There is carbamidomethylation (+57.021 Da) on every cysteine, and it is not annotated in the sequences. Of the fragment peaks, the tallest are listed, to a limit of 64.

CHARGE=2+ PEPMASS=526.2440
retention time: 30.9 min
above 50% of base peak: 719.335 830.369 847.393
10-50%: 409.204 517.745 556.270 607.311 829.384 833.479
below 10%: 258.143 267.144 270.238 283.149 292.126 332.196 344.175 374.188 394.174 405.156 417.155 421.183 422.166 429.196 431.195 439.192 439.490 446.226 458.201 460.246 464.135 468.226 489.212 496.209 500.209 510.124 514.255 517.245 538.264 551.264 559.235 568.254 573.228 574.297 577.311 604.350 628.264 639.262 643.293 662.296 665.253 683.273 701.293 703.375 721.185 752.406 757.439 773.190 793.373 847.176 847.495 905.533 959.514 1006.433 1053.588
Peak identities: [(409.204, "y3+"), (556.270, "y4+"), (719.335, "y5+"), (847.393, "y6+"), (496.209, "b4+"), (643.293, "b5+"), (538.264, "y4-H2O+"), (829.384, "y6-H2O+"), (830.369, "y6-NH3+"), (489.212, "y7-NH3++"), (517.245, "parent-H2O++"), (292.126, "int QY"), (439.192, "int FQY"), (458.201, "int YFF"), (573.228, "int YFFD")]
Interpretation: GFQYFFDK - 99%
PTMs: none
Formula: C53H66N10O13
Mass error: -7.3 ppm
Matched intensity: 72%
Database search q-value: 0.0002
From protein: Elongation factor 1-gamma (PDIGIT_LOCUS9541, A0A9W4XWR3)
Protein's organism: Periconia digitata
Measured neutral mass: 1050.473 Da
Stretches of unproven order: G1-F2, F6-K8

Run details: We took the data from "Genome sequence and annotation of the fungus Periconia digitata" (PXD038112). Source species: Periconia digitata. Sample conditions: strain: Y3 (CNCM I-4278); material: mycelium. Proteins were proteolysed with trypsin. The peptides were measured on timsTOF Pro.